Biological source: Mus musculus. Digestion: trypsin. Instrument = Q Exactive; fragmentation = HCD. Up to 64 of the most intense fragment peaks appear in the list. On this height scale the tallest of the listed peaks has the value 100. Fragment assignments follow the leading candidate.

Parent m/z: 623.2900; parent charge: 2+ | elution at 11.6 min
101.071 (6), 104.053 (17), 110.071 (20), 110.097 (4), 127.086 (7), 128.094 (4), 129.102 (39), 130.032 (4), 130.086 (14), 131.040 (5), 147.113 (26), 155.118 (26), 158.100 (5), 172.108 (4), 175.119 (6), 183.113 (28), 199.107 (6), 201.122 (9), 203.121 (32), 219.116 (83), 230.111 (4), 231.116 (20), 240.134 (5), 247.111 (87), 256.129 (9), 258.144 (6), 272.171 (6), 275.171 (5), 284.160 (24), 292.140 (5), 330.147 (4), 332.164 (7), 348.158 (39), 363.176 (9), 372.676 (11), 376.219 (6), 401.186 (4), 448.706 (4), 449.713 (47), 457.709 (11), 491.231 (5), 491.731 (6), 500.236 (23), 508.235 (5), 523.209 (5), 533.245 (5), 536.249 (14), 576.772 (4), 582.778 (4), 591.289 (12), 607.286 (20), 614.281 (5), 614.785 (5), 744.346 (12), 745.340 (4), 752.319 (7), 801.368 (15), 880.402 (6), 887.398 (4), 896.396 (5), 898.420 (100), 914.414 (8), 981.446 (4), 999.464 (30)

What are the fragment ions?
- 147.113: y1
- 275.171: y2
- 376.219: y3
- 536.249: y4
- 607.286: y5
- 744.346: y6
- 372.676: y6 2+
- 801.368: y7
- 401.186: y7 2+
- 898.420: y8
- 449.713: y8 2+
- 999.464: y9
- 500.236: y9 2+
- 247.111: b2
- 348.158: b3
- 129.102: y1-H2O
- 130.086: y1-NH3
- 258.144: y2-NH3
- 880.402: y8-H2O
- 491.231: y9-H2O 2+
- 183.113: b2-CH4SO
- 284.160: b3-CH4SO
- 330.147: b3-H2O
- 219.116: a2
- 591.289: prec-CH4SO 2+
- 614.281: prec-H2O 2+
- 199.107: int TP
- 201.122: int VT
- 230.111: int TQ
- 256.129: int TPG
- 292.140: int PGH
- 363.176: int PGHA
- 523.209: int PGHAC(cam)
- 101.071: imm(Q)
- 104.053: imm(M)
- 110.071: imm(H)
- 491.731: y9-H2O 2+ M+1
- 614.785: prec-H2O 2+ M+1

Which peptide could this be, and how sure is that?
M(ox)VTPGHAC(cam)TQK
Match confidence: very high

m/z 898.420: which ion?
That's y8 at m/z 898.420, in other words the last 8 residues (PGHACTQK), charge 1+.